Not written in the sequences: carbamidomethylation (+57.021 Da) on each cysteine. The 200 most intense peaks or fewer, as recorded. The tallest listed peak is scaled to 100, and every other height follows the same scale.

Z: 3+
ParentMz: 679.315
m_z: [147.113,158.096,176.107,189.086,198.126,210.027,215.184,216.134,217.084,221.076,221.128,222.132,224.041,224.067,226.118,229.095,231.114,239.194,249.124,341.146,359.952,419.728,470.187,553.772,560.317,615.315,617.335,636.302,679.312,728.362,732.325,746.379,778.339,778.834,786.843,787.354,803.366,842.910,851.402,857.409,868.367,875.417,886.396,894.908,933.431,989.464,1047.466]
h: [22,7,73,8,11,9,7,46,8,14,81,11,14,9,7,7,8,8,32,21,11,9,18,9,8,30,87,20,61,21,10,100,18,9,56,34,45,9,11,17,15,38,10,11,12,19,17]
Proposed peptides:
* FTSKPQDENNEEGNNGKK, probability 0.99
Matched intensity: 65%
Bonds covered: 9 of 17
Protein: Proteasome-interacting protein CIC1 (CIC1, P38779)
Taxon: Saccharomyces cerevisiae
Ion assignments: 147.113 -> y1, 560.317 -> y5, 617.335 -> y6, 746.379 -> y7, 875.417 -> y8, 989.464 -> y9, 786.843 -> y14++, 249.124 -> b2, 933.431 -> b8, 1047.466 -> b9, 728.362 -> y7-H2O, 857.409 -> y8-H2O, 778.339 -> y14-NH3++, 231.114 -> b2-H2O, 221.128 -> a2, 679.312 -> precursor+++, 189.086 -> internal-TS, 216.134 -> internal-SK, 226.118 -> internal-PQ, 229.095 -> internal-NN, 341.146 -> internal-PQD, 470.187 -> internal-PQDE, 222.132 -> a2 M+1, 778.834 -> y14-NH3++ M+1

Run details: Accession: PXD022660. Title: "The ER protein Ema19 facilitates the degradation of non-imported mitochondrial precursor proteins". The study covers Chlamydomonas reinhardtii and Saccharomyces cerevisiae. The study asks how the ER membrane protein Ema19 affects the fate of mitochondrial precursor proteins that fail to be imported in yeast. Digest: trypsin. Measurements were performed with Q Exactive HF as the instrument. Multiply charged fragments may be listed at their singly charged m/z, since the data were charge-deconvoluted.